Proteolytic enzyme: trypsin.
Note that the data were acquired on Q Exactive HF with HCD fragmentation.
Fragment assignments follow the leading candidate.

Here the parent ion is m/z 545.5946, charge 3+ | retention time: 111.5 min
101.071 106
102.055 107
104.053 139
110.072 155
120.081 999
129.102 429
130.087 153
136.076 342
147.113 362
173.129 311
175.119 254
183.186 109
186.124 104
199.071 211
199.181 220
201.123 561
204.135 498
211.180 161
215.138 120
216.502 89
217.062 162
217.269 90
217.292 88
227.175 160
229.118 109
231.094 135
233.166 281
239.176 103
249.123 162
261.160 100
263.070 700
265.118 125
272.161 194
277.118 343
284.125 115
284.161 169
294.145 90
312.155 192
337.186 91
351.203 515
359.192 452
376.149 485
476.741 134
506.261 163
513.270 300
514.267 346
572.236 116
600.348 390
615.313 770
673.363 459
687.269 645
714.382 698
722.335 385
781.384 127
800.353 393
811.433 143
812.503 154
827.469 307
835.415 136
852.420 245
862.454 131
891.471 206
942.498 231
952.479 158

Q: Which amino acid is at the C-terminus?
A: K = lysine.

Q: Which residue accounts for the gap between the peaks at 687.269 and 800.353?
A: Difference 113.084, in line with leucine or isoleucine (L/I) (residue mass 113.084).

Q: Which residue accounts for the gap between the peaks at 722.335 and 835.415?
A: The two peaks differ by 113.080; this matches leucine or isoleucine (L/I), residue mass 113.084.

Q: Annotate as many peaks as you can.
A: 102.055 = E immonium; 120.081 = F immonium; 129.102 = y1-H2O+; 130.087 = y1-NH3+; 147.113 = y1+; 359.192 = y3+; 506.261 = y4+; 572.236 = b5+; 687.269 = b6+; 722.335 = y6+; 800.353 = b7+; 835.415 = y7+

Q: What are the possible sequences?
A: DRANDDLLSEFPDK
Conf.: 0.99

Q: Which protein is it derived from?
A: Disks large homolog 4 (DLG4, P78352), residues 545 to 558.

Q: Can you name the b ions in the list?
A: b5, b6 and b7.